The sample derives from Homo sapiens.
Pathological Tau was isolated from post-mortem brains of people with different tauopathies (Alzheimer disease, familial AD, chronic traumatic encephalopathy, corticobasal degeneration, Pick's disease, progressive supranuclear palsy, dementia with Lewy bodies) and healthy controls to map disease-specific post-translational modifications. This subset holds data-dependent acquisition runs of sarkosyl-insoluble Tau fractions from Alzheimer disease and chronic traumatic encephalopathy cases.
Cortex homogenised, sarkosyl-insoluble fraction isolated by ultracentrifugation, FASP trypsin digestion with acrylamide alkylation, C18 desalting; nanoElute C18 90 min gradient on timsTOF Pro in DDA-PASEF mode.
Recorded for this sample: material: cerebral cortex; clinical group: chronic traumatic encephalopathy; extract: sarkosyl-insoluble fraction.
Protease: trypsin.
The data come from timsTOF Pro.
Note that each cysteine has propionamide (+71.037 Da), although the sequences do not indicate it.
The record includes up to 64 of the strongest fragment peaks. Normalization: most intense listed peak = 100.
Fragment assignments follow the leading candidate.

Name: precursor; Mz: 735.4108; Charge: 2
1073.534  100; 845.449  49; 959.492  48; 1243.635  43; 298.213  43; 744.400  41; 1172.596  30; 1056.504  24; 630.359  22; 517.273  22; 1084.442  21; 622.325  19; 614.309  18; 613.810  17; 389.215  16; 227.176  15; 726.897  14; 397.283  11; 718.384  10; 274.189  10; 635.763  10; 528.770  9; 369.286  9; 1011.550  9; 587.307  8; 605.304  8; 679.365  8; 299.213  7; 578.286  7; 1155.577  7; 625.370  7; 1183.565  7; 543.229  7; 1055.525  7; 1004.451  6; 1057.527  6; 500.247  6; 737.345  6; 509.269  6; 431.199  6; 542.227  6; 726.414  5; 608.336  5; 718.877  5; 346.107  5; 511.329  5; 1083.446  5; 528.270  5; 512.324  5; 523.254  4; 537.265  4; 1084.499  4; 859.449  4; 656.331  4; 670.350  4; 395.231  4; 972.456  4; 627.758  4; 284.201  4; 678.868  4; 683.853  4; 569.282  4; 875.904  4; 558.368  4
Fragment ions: y2 +VR at 274.19; y3 +D at 389.22; y4 +Q at 517.27; y5 +L at 630.36; y6 +N at 744.40; y7 +T at 845.45; y8 +N at 959.49; y9 +N at 1073.53; y9²⁺ at 537.27; y10 +V at 1172.60; y11 +A at 1243.64; y11²⁺ at 622.33; y12²⁺ +L at 678.87; b2 +LL at 227.18; b3 +A at 298.21; b4 +V at 397.28; b5 +N at 511.33; b6 +N at 625.37; b7 +T at 726.41; y4-NH3 at 500.25; y9-H2O at 1055.53; y9-NH3 at 1056.50; y9-H2O²⁺ at 528.27; y10-NH3 at 1155.58; y10-NH3²⁺ at 578.29; y11-NH3²⁺ at 613.81; y12-NH3²⁺ at 670.35; b6-NH3 at 608.34; a4 at 369.29; prec-NH3²⁺ at 726.90; y11-NH3²⁺ isotope at 614.31
Possible identities:
* LLAVNNTNLQDVR (confident, 99%)
PTMs: none
Calculated monoisotopic mass: 1468.7998 Da
Intensity explained: 75%
Cleavages seen: 11 of 12
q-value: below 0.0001
Source protein: Disks large homolog 3 (DLG3, Q92796)
Order not fixed by the main ion series: V12-R13